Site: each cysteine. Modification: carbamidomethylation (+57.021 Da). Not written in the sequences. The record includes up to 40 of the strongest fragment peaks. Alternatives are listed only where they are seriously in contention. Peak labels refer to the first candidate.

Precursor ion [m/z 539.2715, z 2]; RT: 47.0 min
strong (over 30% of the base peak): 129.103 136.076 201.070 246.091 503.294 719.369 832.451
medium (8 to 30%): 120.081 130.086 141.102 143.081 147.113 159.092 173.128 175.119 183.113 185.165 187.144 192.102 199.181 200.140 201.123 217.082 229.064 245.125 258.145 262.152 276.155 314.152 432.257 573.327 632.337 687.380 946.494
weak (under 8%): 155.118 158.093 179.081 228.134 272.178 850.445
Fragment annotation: y1-NH3 = 158.093; internal-IS-CO = 173.128; y1 = 175.119; internal-IS-H2O = 183.113; internal-NI-CO = 200.140; internal-IS = 201.123; internal-SE = 217.082; internal-NI = 228.134; b2-NH3 = 229.064; y2-NH3 = 245.125; b2 = 246.091; internal-GIS = 258.145; y2 = 262.152; y4 = 432.257; y5 = 503.294; y6 = 632.337; y7 = 719.369; y8 = 832.451; y9 = 946.494
Putative peptide: MNISEAGISR [high]
Elemental formula: C43H76N14O16S | Calculated monoisotopic mass: 1076.5284 Da | Precursor mass error: +0.0 ppm | Intensity explained: 59% | Backbone bonds with an ion: 8 of 9 | Observed mass: 1076.528 Da | Termini: one end was not made by the enzyme

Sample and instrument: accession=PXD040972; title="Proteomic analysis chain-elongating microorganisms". Proteins were digested with trypsin. Fragmentation: HCD; instrument: Q Exactive.